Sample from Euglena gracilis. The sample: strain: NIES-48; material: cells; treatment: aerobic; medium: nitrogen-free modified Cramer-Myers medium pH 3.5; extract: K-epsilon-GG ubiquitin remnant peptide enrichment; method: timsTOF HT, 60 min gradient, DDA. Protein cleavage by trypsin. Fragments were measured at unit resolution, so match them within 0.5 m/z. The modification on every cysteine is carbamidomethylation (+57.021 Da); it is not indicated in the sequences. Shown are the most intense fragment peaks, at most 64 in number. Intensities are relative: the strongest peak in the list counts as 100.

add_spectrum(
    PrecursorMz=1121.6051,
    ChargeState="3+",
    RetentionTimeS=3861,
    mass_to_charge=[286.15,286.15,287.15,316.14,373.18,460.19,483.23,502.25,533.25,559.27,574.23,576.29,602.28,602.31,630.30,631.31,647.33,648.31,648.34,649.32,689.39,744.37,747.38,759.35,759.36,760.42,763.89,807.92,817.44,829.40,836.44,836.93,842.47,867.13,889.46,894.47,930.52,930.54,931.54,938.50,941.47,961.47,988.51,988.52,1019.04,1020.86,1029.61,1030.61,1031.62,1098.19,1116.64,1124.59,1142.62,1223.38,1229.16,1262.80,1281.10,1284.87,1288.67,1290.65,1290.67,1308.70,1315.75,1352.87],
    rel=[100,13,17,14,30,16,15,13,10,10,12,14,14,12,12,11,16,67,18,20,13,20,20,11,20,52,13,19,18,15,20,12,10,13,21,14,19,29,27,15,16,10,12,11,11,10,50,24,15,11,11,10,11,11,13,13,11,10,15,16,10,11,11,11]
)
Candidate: LAMIAFLGLVSQANTTGVSPFQNLAAVFGASPVA [0.90]
PTMs: none; Theoretical neutral mass: 3361.7744 Da; Error: +5.7 ppm; Intensity explained: 44%; Bonds covered: 14 of 33; Measured neutral mass: 3361.793 Da; Cleavage: one end was not made by the enzyme; Order taken from the database: L1-M3, I4-F6, S11-A13, N14-V18, P20-L24, F28-A30, P32-A34
Labelled peaks: y3 286.15, y4 373.18, y7 648.31, y8 747.38, y10 889.46, b3 316.14, b6 647.33, b7 760.42, b8 817.44, b9 930.54, b10 1029.61, b13 1315.75, b18^2 894.47, b19^2 938.50, b26^2 1308.70, b11 or y12 1116.64, b10 M+1 1030.61